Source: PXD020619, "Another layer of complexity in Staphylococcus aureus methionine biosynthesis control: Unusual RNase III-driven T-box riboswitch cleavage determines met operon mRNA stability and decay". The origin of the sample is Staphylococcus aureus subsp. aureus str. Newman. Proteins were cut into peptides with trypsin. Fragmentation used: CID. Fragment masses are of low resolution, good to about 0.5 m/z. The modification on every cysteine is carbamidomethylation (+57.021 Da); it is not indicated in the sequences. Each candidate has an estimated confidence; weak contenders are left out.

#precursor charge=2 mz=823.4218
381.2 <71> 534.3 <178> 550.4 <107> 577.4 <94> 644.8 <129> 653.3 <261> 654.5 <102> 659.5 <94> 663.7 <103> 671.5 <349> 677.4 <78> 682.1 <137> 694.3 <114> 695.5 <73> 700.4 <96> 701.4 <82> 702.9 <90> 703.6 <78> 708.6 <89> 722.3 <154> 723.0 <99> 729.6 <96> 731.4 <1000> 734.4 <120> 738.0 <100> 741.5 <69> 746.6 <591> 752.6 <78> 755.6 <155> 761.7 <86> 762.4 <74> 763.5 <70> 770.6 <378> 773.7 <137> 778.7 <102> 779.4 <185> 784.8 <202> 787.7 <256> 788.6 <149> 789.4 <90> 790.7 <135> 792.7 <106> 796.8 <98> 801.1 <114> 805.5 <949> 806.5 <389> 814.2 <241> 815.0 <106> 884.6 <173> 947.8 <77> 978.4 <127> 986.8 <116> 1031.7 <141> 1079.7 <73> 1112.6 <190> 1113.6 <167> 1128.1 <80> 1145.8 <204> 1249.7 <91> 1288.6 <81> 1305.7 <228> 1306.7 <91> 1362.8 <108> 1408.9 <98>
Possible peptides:
1) AIGVCNFNVHHLEK[+8.0142]: 50%
2) AIGVCNFNVHHIEK[+8.0142]: 50%
Measured neutral mass: 1644.829 Da
Identified fragments, taking the likeliest candidate:
381.2 <71> [none] 534.3 <178> [y4] 550.4 <107> [none] 577.4 <94> [none] 644.8 <129> [none] 653.3 <261> [none] 654.5 <102> [none] 659.5 <94> [none] 663.7 <103> [none] 671.5 <349> [y5] 677.4 <78> [none] 682.1 <137> [b12++] 694.3 <114> [none] 695.5 <73> [none] 700.4 <96> [none] 701.4 <82> [none] 702.9 <90> [none] 703.6 <78> [none] 708.6 <89> [none] 722.3 <154> [none] 723.0 <99> [none] 729.6 <96> [none] 731.4 <1000> [y12++] 734.4 <120> [a7] 738.0 <100> [none] 741.5 <69> [none] 746.6 <591> [b13++] 752.6 <78> [y6-H2O] 755.6 <155> [none] 761.7 <86> [none] 762.4 <74> [b7] 763.5 <70> [none] 770.6 <378> [y6] 773.7 <137> [none] 778.7 <102> [none] 779.4 <185> [none] 784.8 <202> [none] 787.7 <256> [none] 788.6 <149> [none] 789.4 <90> [none] 790.7 <135> [none] 792.7 <106> [none] 796.8 <98> [none] 801.1 <114> [none] 805.5 <949> [none] 806.5 <389> [none] 814.2 <241> [none] 815.0 <106> [none] 884.6 <173> [y7] 947.8 <77> [none] 978.4 <127> [none] 986.8 <116> [none] 1031.7 <141> [y8] 1079.7 <73> [none] 1112.6 <190> [b10] 1113.6 <167> [b10 isotope] 1128.1 <80> [none] 1145.8 <204> [y9] 1249.7 <91> [b11] 1288.6 <81> [none] 1305.7 <228> [y10] 1306.7 <91> [y10 isotope] 1362.8 <108> [b12] 1408.9 <98> [none]